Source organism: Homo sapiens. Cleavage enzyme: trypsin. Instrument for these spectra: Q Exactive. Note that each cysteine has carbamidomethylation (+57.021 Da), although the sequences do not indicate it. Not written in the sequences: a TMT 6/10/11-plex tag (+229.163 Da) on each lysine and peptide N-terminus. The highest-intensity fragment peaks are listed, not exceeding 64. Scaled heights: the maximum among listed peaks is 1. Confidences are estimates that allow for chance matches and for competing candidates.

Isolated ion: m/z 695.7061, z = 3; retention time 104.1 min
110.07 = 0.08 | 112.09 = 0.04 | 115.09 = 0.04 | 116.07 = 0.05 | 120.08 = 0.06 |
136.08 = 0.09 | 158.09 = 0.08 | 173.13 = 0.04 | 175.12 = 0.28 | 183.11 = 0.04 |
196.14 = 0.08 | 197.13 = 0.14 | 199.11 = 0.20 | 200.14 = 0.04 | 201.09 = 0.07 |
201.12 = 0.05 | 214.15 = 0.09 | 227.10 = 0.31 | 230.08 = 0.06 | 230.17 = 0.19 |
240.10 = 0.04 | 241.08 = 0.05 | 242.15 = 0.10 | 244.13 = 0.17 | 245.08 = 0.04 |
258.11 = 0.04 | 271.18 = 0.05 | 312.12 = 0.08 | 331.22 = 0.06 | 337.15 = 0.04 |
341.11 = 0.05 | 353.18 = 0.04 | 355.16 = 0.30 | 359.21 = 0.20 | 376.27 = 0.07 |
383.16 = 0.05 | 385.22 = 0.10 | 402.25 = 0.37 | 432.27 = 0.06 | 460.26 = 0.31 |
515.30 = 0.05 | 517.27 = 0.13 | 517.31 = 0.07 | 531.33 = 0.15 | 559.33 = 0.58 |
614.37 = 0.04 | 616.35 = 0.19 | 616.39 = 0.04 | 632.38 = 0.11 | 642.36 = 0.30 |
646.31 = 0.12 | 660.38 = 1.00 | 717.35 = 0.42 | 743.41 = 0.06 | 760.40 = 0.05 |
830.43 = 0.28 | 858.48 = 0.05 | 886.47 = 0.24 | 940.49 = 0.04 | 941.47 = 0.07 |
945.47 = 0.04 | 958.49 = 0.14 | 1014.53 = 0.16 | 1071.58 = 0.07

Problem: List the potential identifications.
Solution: ETVTPEQLQIAEDNLR
Confidence in the match: 0.99

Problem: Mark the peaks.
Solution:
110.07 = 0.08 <unassigned> | 112.09 = 0.04 <Imm-R-NH3> | 115.09 = 0.04 <unassigned> | 116.07 = 0.05 <unassigned> | 120.08 = 0.06 <unassigned> |
136.08 = 0.09 <unassigned> | 158.09 = 0.08 <y1-NH3> | 173.13 = 0.04 <int(TV-CO)> | 175.12 = 0.28 <y1> | 183.11 = 0.04 <int(TV-H2O)> |
196.14 = 0.08 <unassigned> | 197.13 = 0.14 <unassigned> | 199.11 = 0.20 <int(TP)> | 200.14 = 0.04 <unassigned> | 201.09 = 0.07 <int(AE)> |
201.12 = 0.05 <int(TV)> | 214.15 = 0.09 <int(QL-CO)> | 227.10 = 0.31 <int(PE)> | 230.08 = 0.06 <int(DN)> | 230.17 = 0.19 <tag ion> |
240.10 = 0.04 <int(EQ-H2O)> | 241.08 = 0.05 <unassigned> | 242.15 = 0.10 <int(QL)> | 244.13 = 0.17 <unassigned> | 245.08 = 0.04 <int(ED)> |
258.11 = 0.04 <int(EQ)> | 271.18 = 0.05 <y2-NH3> | 312.12 = 0.08 <unassigned> | 331.22 = 0.06 <a1> | 337.15 = 0.04 <int(PEQ-H2O)> |
341.11 = 0.05 <unassigned> | 353.18 = 0.04 <unassigned> | 355.16 = 0.30 <int(PEQ)> | 359.21 = 0.20 <b1> | 376.27 = 0.07 <unassigned> |
383.16 = 0.05 <unassigned> | 385.22 = 0.10 <y3-NH3> | 402.25 = 0.37 <y3> | 432.27 = 0.06 <a2> | 460.26 = 0.31 <b2> |
515.30 = 0.05 <unassigned> | 517.27 = 0.13 <y4> | 517.31 = 0.07 <unassigned> | 531.33 = 0.15 <a3> | 559.33 = 0.58 <b3> |
614.37 = 0.04 <unassigned> | 616.35 = 0.19 <unassigned> | 616.39 = 0.04 <unassigned> | 632.38 = 0.11 <a4> | 642.36 = 0.30 <b4-H2O> |
646.31 = 0.12 <y5> | 660.38 = 1.00 <b4> | 717.35 = 0.42 <y6> | 743.41 = 0.06 <unassigned> | 760.40 = 0.05 <unassigned> |
830.43 = 0.28 <y7> | 858.48 = 0.05 <a6> | 886.47 = 0.24 <b6> | 940.49 = 0.04 <y8-H2O> | 941.47 = 0.07 <y8-NH3> |
945.47 = 0.04 <unassigned> | 958.49 = 0.14 <y8> | 1014.53 = 0.16 <b7> | 1071.58 = 0.07 <y9>

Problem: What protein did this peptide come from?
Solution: Choline transporter-like protein 1 (SLC44A1, Q8WWI5), residues 272 to 287.

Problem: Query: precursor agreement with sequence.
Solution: The m/z should be 695.7057 in theory, so the error is +0.6 ppm.

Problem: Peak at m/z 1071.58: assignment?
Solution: At m/z 1071.58 the ion is y9, which denotes the last 9 residues (LQIAEDNLR), charge 1+.

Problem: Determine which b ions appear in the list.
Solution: b1, b2, b3, b4, b6 and b7.